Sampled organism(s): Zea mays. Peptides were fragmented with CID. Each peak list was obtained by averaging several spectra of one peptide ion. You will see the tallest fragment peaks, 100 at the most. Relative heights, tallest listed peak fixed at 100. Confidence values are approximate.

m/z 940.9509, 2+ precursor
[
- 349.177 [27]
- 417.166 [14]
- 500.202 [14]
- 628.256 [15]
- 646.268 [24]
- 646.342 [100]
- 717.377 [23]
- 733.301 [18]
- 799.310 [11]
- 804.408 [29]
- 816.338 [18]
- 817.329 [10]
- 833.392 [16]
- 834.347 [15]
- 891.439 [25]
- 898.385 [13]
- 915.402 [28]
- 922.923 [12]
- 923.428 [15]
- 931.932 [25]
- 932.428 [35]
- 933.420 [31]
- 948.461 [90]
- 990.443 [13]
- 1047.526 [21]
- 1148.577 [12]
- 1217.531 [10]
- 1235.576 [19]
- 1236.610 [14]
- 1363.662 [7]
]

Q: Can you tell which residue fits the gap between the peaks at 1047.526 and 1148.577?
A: The separation is 101.051, consistent with threonine (T) at residue mass 101.048.

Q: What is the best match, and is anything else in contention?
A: NTNSTQSTVGSSAPSISSR, probability 0.99

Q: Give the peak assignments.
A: 349.177 (y(3) +SSR), 646.342 (y(6) +PSI), 717.377 (y(7) +A), 804.408 (y(8) +S), 891.439 (y(9) +S), 948.461 (y(10) +G), 1047.526 (y(11) +V), 1148.577 (y(12) +T), 1363.662 (y(14) +QS), 833.392 (y(17)^2 +NST), 417.166 (b(4)), 646.268 (b(6) +TQ), 733.301 (b(7) +S), 834.347 (b(8) +T), 933.420 (b(9) +V), 500.202 (b(5)-H2O), 628.256 (b(6)-H2O), 816.338 (b(8)-H2O), 915.402 (b(9)-H2O), 1217.531 (b(13)-H2O), 931.932 (precursor-H2O^2), 932.428 (precursor-NH3^2), 817.329 (b(8)-H2O+i)

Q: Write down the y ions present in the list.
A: y3, y6, y7, y8, y9, y10, y11, y12, y14 and y17.